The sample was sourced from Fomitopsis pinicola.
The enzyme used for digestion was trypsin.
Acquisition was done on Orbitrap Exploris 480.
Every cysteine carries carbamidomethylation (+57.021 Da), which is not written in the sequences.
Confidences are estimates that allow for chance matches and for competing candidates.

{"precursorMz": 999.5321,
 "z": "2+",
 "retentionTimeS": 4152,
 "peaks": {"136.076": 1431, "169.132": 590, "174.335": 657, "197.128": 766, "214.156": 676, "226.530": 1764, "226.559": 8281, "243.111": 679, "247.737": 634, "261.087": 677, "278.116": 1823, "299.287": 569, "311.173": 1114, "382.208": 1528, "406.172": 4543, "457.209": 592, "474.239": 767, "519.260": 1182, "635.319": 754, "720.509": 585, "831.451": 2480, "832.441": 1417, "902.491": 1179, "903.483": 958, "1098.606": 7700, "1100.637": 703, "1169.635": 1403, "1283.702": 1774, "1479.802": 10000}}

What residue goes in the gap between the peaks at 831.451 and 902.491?
The observed gap, 71.040, agrees with the residue mass of alanine (A), 71.037.

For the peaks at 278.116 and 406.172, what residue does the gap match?
The gap equals 128.056 and corresponds to glutamine (Q), which has a residue mass of 128.059.

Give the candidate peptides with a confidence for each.
YNQLPVNAPVAPVANFQR (confidence 0.99)

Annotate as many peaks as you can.
- y5, 635.319
- y7 +PV, 831.451
- y8 +A, 902.491
- y10 +PV, 1098.606
- y11 +A, 1169.635
- y12 +N, 1283.702
- y14 +PV, 1479.802
- b2 +YN, 278.116
- b3 +Q, 406.172
- b4 +L, 519.260
- b2-NH3, 261.087
- PV internal, 197.128
- NQ internal, 243.111
- PVN internal, 311.173
- PVNA internal, 382.208
- imm(Y), 136.076

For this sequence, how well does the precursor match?
From the calculated m/z, 999.5314, an error of +0.7 ppm follows.

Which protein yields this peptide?
Catalase (FOMPIDRAFT_1147363, S8E811, Fomitopsis schrenkii), residues 358 to 375.